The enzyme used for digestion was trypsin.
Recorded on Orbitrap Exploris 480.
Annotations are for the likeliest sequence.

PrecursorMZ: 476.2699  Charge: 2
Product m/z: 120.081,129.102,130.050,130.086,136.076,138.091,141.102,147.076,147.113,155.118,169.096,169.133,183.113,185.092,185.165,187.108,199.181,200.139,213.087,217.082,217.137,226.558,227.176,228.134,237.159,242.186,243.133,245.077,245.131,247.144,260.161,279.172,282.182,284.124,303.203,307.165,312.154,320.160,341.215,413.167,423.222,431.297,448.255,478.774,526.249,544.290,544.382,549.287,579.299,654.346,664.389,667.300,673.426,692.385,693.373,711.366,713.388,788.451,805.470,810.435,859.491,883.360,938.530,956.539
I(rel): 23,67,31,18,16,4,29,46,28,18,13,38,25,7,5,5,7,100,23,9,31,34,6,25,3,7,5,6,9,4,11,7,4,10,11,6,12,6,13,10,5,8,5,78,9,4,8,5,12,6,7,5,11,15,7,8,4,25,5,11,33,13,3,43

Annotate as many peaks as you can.
y(1) +Q = 147.076 | y(2) +L = 260.161 | b(4) = 448.255 | b(5) +M = 579.299 | b(6) +I = 692.385 | b(7) +L = 805.470 | y(1)-NH3 = 130.050 | y(2)-NH3 = 243.133 | b(2)-NH3 = 169.096 | b(7)-NH3 = 788.451 | a(6) = 664.389 | imm(Y) = 136.076

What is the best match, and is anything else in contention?
KGYVMILQ
Confidence: high, 95%

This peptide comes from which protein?
Probable glycine dehydrogenase (decarboxylating) subunit 1 (gcvPA, H9UCE7), residues 305 to 312.

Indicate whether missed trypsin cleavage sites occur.
Missed after K1; count 1.

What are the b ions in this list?
b4, b5, b6 and b7.